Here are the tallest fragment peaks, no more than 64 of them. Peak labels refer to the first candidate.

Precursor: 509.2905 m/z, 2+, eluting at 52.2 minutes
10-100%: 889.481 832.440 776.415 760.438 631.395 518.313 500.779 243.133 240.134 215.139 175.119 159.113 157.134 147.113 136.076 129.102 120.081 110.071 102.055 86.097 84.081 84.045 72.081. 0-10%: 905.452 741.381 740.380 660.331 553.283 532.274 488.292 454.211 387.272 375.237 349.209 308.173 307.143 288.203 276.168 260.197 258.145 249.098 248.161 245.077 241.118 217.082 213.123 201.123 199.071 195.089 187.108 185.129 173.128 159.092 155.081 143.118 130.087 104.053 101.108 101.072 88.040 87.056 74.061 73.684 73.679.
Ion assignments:
ion	m/z
immonium V	72.081
immonium E-H2O	84.045
immonium K-NH3	84.081
immonium L/I	86.097
a1	101.108
immonium E	102.055
immonium M	104.053
y1	175.119
b2-H2O	240.134
b2-NH3	241.118
b2	258.145
y2	288.203
y3	387.272
parent-NH3 2+	500.779
y4	518.313
y5	631.395
y6	760.438
y7	889.481
Suggested sequence: KEEIMVIR - 99%
Formula: C44H80N12O13S
Calculated monoisotopic mass: 1016.5689 Da
Mass error: -2.4 ppm
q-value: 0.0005
Neutral mass: 1016.566 Da

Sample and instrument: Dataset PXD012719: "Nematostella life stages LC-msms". Taxon: Nematostella vectensis. The enzyme used for digestion was trypsin. The mass spectrometer used was Q Exactive, with HCD as the fragmentation method.